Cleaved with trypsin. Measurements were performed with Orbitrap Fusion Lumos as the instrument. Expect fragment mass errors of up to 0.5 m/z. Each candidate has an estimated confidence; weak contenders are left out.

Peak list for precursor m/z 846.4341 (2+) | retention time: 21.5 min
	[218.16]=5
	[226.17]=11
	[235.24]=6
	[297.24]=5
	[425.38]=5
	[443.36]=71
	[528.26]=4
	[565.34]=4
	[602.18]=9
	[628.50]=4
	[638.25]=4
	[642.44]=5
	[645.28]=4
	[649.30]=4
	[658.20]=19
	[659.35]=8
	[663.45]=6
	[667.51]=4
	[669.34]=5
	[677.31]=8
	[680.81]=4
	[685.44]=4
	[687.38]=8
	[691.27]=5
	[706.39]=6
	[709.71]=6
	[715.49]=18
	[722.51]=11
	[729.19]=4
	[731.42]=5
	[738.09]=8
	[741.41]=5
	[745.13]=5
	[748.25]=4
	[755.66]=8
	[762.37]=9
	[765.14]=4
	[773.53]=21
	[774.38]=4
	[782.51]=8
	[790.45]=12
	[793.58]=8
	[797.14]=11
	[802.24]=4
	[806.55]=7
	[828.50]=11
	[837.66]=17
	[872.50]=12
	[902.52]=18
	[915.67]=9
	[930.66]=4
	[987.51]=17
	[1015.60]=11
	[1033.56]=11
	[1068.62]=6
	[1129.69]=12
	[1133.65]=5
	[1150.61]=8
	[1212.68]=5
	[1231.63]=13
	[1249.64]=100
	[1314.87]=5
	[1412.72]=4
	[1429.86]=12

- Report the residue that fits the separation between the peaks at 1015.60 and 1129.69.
  For a gap of 114.09, the match is asparagine (N), with residue mass 114.04.

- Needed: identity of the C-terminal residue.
  Residue: lysine (K).

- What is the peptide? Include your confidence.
  VYDGQNIKDTDPKAK (0.99)

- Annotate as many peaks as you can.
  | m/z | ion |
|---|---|
| 218.16 | y2 |
| 443.36 | y4 |
| 902.52 | y8 |
| 1015.60 | y9 |
| 1129.69 | y10 |
| 565.34 | y10²⁺ |
| 1314.87 | y12 |
| 658.20 | y12²⁺ |
| 1429.86 | y13 |
| 715.49 | y13²⁺ |
| 797.14 | y14²⁺ |
| 677.31 | b6 |
| 790.45 | b7 |
| 1033.56 | b9 |
| 1249.64 | b11 |
| 425.38 | y4-H2O |
| 642.44 | y6-NH3 |
| 1412.72 | y13-NH3 |
| 1231.63 | b11-H2O |
| 235.24 | a2 |
| 649.30 | a6 |
| 773.53 | b14²⁺ or b7-NH3 |
| 837.66 | p-H2O²⁺ |

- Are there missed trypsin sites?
  2 found, after K8 and K13.

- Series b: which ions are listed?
  b6, b7, b9 and b11.

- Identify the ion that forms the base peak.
  The identity of the m/z 1249.64 peak is b11: the first 11 residues (VYDGQNIKDTD), charge 1+.